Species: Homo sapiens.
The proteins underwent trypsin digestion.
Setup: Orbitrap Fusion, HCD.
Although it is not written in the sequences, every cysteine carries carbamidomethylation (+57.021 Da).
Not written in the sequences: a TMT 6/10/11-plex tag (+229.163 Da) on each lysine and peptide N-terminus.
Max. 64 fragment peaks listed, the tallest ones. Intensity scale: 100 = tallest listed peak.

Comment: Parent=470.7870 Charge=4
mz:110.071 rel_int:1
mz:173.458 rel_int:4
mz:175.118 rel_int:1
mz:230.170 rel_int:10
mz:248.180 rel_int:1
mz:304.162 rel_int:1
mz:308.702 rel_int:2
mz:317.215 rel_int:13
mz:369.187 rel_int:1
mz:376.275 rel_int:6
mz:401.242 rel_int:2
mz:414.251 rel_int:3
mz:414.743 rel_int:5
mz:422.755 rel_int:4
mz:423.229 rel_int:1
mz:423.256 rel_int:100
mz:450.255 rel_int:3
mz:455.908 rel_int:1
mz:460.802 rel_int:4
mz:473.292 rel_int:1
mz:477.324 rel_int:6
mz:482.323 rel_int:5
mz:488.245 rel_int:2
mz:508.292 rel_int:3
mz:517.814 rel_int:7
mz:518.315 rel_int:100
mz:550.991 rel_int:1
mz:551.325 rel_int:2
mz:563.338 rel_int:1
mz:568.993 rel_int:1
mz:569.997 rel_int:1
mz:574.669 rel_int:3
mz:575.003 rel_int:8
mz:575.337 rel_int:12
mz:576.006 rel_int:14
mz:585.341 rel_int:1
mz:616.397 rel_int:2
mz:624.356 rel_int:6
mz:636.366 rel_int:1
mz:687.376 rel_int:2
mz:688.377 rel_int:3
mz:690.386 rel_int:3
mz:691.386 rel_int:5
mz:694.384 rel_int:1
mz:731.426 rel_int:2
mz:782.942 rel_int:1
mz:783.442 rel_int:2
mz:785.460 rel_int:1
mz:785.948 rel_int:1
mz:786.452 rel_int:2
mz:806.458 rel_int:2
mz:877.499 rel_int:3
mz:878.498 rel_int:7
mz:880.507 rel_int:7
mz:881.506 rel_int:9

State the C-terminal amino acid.
K, that is, lysine.

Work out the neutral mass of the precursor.
It is 1879.119 Da, since (m/z − 1.00728) × 4 gives that value.

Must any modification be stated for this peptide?
No, none to report.

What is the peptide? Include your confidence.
{"GYLKDPDRTK": "near certain"}

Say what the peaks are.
{"230.17": "tag ion", "308.70": "y3-NH3++", "317.22": "y3++", "369.19": "internal-PDR", "376.28": "y1", "414.25": "y5-H2O++", "414.74": "y5-NH3++", "423.26": "y5++", "450.26": "b2", "460.80": "b4++", "473.29": "internal-KD", "477.32": "y2", "518.32": "b5++", "563.34": "b3", "616.40": "y3-NH3", "624.36": "b7++", "731.43": "y4-NH3"}

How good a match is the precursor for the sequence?
Calc. m/z 470.7857, error +2.8 ppm.